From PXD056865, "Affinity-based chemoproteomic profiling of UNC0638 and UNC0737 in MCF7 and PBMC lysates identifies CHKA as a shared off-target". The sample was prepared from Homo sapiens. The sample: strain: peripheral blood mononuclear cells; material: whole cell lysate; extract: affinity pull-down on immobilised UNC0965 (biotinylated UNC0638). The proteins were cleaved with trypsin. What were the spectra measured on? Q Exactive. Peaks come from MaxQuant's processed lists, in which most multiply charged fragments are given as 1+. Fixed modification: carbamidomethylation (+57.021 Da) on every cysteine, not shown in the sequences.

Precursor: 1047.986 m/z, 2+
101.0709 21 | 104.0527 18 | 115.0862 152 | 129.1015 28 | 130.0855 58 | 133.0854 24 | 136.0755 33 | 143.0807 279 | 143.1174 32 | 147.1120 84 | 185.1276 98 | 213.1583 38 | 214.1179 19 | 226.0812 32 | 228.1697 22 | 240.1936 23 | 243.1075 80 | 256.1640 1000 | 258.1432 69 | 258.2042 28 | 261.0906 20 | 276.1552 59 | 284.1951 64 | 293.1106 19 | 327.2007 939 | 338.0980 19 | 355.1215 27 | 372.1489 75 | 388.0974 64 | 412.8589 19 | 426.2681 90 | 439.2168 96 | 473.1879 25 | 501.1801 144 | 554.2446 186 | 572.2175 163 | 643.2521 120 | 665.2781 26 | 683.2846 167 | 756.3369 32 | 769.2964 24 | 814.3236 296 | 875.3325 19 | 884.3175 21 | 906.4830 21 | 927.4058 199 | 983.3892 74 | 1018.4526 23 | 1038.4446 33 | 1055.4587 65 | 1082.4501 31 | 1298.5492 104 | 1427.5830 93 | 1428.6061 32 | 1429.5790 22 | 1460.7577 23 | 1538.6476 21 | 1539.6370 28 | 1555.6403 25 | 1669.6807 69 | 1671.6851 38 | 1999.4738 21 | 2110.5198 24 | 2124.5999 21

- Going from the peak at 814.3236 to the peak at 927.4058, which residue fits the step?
  Peak-to-peak difference 113.0822; matches leucine or isoleucine (L/I), residue mass 113.0841.

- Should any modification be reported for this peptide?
  Yes; carbamylation on the N-terminus.

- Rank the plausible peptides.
  (carb)-VLAVNQENEQLMEDYEK, probability 90%

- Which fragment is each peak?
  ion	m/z
y1	147.1120
y2	276.1552
y3	439.2168
y4	554.2446
y5	683.2846
y6	814.3236
y7	927.4058
y8	1055.4587
y10	1298.5492
y11	1427.5830
y12	1555.6403
y13	1669.6807
b1	143.0807
b2	256.1640
b3	327.2007
b4	426.2681
y1-H2O	129.1015
y1-NH3	130.0855
y2-H2O	258.1432
y5-H2O	665.2781
y8-NH3	1038.4446
a1	115.0862
a2	228.1697
internal-LA	185.1276
internal-VN	214.1179
internal-NQ	243.1075
internal-ME	261.0906
internal-LAV	284.1951
internal-YE	293.1106
internal-NQE	372.1489
immonium Q	101.0709
immonium M	104.0527
immonium Y	136.0755

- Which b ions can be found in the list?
  b1, b2, b3 and b4.

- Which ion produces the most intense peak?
  The signal at m/z 256.1640 corresponds to b2, namely the first 2 residues (VL), charge 1+.

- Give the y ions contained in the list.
  y1, y2, y3, y4, y5, y6, y7, y8, y10, y11, y12 and y13.